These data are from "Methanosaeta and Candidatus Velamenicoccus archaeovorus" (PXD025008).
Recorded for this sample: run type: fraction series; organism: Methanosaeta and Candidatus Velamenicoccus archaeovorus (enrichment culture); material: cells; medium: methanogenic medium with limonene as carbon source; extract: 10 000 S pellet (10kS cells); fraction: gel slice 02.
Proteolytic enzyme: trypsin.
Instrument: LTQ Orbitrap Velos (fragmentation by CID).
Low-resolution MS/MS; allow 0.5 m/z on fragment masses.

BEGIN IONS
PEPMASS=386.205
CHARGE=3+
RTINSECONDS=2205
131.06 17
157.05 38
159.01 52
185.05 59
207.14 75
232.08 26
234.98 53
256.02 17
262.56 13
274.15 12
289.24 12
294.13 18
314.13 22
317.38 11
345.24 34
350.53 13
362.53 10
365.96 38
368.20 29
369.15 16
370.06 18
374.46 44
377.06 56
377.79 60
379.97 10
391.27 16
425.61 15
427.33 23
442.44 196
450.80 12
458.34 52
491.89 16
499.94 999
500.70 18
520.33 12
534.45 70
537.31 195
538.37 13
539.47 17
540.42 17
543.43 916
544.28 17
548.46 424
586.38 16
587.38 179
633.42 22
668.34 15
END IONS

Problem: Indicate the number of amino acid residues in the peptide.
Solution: Length: 10 residues.

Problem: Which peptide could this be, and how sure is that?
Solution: ASDIHIEPFK, probability 99%

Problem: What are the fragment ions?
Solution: 499.94: y8++, 543.43: y9++, 442.44: y7++, 159.01: b2, 633.42: y5

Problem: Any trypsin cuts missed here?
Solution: Zero.

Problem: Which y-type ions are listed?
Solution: y5, y7, y8 and y9.

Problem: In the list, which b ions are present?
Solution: b2.

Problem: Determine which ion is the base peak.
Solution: The peak at m/z 499.94 is assigned to y8++, which represents the last 8 residues (DIHIEPFK), charge 2+.